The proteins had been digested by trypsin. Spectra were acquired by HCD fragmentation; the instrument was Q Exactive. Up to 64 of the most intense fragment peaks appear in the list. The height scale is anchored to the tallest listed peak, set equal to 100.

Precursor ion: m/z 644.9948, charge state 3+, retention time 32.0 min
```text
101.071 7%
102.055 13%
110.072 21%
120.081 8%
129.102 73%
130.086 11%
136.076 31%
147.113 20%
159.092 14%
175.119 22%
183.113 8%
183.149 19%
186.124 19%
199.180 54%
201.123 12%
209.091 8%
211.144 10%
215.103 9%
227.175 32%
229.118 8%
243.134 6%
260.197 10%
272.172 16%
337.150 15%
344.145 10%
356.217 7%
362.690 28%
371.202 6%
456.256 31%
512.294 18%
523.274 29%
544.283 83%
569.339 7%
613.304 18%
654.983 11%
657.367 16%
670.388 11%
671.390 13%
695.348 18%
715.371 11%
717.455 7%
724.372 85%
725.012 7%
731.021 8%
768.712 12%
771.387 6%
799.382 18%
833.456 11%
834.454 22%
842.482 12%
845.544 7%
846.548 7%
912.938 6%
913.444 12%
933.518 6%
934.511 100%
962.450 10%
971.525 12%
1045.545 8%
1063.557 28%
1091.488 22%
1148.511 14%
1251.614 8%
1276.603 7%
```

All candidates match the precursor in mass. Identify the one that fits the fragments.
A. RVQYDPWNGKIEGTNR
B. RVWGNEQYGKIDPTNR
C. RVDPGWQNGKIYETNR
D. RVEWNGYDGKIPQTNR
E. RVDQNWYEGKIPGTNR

Result: E, RVDQNWYEGKIPGTNR. Matched b and y ions by option: 1 for A, 3 for B, 2 for C, 1 for D and 13 for E.

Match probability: 0.99
Peak labels:
ion	m/z
imm Q	101.07
imm E	102.06
b2-NH3 2+	120.08
imm Y	136.08
imm W	159.09
y1	175.12
b3	371.20
y5	544.28
b5	613.30
y6	657.37
b11 2+	695.35
a6	771.39
b6	799.38
y8	842.48
b7	962.45
y9	971.53
b8	1091.49
b9	1148.51
b10	1276.60
Likely co-fragmented peptide: EPQVYTLPPSR (2+), giving y4 456.26, y5 569.34, y6 670.39, y7 833.46